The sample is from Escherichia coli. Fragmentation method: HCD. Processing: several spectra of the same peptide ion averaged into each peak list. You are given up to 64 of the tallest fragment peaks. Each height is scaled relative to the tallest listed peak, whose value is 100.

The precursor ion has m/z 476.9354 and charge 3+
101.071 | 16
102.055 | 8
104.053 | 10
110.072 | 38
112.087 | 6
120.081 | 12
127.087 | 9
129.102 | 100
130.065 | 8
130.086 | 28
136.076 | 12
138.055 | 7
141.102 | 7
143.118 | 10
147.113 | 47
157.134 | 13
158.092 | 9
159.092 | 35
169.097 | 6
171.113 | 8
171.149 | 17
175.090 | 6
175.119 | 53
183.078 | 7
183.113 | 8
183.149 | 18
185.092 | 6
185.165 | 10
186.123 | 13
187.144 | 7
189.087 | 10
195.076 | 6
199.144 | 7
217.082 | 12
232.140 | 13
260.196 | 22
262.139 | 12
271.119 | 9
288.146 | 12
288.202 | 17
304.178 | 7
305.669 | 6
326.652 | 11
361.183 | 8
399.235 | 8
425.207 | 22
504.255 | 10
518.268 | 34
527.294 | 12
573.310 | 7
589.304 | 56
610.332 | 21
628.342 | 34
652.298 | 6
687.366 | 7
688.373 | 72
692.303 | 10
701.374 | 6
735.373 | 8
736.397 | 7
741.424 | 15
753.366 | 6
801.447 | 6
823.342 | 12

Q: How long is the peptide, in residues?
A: It contains 14 residues.

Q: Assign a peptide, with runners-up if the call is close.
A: KAGAAQTIVASQQR
Probability: 99%

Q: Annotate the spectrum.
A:
y6	688.373
y5	589.304
y1	175.119
b7	628.342
y4	518.268
b7-18	610.332
imm(Q)	101.071
b8	741.424
b6	527.294
b3-18^2	120.081
y1-17	158.092
b5	399.235
b2-17	183.113
imm(R-17)	112.087
b7-18^2	305.669

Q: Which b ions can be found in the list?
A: b5, b6, b7 and b8.

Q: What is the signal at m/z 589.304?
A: For m/z 589.304, the assignment is y5: the last 5 residues (ASQQR), charge 1+.

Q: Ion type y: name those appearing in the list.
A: y1, y4, y5 and y6.